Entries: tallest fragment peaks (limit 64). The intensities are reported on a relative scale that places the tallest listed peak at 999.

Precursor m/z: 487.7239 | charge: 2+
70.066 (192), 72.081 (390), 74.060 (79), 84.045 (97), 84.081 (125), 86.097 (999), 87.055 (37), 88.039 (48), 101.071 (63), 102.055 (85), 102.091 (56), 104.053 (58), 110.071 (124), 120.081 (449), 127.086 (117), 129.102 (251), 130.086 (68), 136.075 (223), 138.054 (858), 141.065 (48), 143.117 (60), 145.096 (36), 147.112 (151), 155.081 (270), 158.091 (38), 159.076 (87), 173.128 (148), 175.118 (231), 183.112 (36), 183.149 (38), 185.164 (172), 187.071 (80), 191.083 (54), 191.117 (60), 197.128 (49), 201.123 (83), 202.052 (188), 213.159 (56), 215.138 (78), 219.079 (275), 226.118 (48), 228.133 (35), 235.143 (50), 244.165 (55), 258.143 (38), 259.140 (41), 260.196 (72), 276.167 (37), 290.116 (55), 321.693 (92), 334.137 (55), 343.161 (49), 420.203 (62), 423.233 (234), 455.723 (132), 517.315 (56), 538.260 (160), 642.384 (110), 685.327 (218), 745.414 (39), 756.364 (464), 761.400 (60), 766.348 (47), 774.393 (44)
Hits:
1) AM[+15.9949]AFDFTR, firm
Modified residues: oxidation on M2
Molecular formula: C43H63N11O13S
Calculated mass: 973.4328 Da
Error: +0.5 ppm
Share of listed intensity explained: 33%
Bond coverage: 6 of 7
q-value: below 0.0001
Measured neutral mass: 973.433 Da
Residues the ladder does not order: A1-M2
Annotated peaks: 175.12 [y1]; 276.17 [y2]; 423.23 [y3]; 538.26 [y4]; 685.33 [y5]; 756.36 [y6]; 219.08 [b2]; 290.12 [b3]; 158.09 [y1-NH3]; 259.14 [y2-NH3]; 155.08 [b2-CH4SO]; 226.12 [b3-CH4SO]; 191.08 [a2]; 455.72 [parent-CH4SO++]; 334.14 [int AFD]; 74.06 [imm T]; 88.04 [imm D]; 104.05 [imm M]; 120.08 [imm F]

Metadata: Organism: Danio rerio. Experimental condition: material: whole brain homogenate. Proteolysis: trypsin. The experiment used Q Exactive as its mass spectrometer.